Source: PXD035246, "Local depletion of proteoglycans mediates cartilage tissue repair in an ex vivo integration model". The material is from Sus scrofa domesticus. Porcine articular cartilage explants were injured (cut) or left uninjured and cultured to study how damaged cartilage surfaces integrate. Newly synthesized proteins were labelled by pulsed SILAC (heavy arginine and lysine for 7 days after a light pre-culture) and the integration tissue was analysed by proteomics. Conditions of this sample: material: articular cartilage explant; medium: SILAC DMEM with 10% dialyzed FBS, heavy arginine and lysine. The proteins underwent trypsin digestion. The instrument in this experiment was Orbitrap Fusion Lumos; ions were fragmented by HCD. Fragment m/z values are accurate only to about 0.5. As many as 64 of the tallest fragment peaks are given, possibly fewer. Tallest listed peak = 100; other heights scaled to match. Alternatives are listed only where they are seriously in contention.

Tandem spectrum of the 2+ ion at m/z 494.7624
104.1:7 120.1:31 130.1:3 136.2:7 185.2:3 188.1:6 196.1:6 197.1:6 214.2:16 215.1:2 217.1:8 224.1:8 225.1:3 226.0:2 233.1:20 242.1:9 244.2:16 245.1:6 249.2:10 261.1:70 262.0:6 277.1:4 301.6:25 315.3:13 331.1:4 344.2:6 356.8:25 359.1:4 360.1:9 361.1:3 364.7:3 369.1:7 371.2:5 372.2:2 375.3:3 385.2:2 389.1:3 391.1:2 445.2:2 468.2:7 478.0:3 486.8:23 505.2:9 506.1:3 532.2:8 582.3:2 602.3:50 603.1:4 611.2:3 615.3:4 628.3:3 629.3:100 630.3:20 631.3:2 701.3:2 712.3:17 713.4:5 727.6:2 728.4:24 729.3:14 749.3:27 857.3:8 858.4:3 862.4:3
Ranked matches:
1. MEVPFVTR[Label:13C(6)15N(4)] (confident, 99%)
Elemental formula: C38[13C]6H71N7[15N]4O12S; Theoretical neutral mass: 987.5087 Da; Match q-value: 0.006; Precursor neutral mass: 987.510 Da; Residues whose order the peaks leave open: M1-E2, V6-T7
Annotated peaks:
120.1,immonium F
185.2,y1
233.1,a2
261.1,b2
315.3,y5++
360.1,b3
361.1,b3 M+1
364.7,y6++
385.2,y3
532.2,y4
629.3,y5
630.3,y5 M+1
728.4,y6
729.3,y6 M+1